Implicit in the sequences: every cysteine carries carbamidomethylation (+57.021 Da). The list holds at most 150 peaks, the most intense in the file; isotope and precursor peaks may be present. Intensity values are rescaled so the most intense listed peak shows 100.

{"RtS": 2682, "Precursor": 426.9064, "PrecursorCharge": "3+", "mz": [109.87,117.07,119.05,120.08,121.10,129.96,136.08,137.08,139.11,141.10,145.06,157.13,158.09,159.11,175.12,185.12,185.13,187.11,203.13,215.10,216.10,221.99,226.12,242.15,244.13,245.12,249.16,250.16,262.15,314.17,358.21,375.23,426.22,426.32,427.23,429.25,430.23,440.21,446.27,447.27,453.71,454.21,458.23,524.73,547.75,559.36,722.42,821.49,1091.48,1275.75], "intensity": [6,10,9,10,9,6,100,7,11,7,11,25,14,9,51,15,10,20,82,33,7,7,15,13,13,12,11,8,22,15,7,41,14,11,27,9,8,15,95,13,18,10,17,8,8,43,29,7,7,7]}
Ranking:
#1 GSVDVVYLALSR (0.99)
Mods: none | Formula: C57H95N15O18 | Explained intensity: 67% | Backbone bonds with an ion: 9 of 11 | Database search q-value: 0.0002 | Measured neutral mass: 1277.697 Da | Stretches of unproven order: G1-S2, D4-V5
Peak labels: 117.07 = a2 | 136.08 = imm(Y) | 137.08 = imm(Y) M+1 | 145.06 = b2 | 157.13 = LA-CO internal | 158.09 = y1-NH3 | 159.11 = SV-CO internal | 175.12 = y1 | 185.13 = LA internal | 187.11 = SV internal | 215.10 = VD internal | 226.12 = b3-H2O | 244.13 = b3 | 245.12 = y2-NH3 | 262.15 = y2 | 314.17 = VDV internal | 358.21 = y3-NH3 | 375.23 = y3 | 430.23 = a5 | 440.21 = b5-H2O | 446.27 = y4 | 447.27 = y4 M+1 | 458.23 = b5 | 559.36 = y5 | 722.42 = y6 | 821.49 = y7

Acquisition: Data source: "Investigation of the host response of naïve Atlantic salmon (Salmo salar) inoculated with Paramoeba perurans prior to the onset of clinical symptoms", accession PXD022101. The biological source of the sample is Salmo salar. Serum diluted in Tris/SDS buffer, reduced with DTT, FASP clean-up, iodoacetamide alkylation, trypsin digestion, C18 StageTip desalting; 60 min C18 nanoLC gradient, Q Exactive data-dependent top-12 HCD, label-free. Conditions of this sample: material: blood serum. The protein sample was treated with trypsin for digestion. How were the spectra acquired? On Q Exactive, using HCD.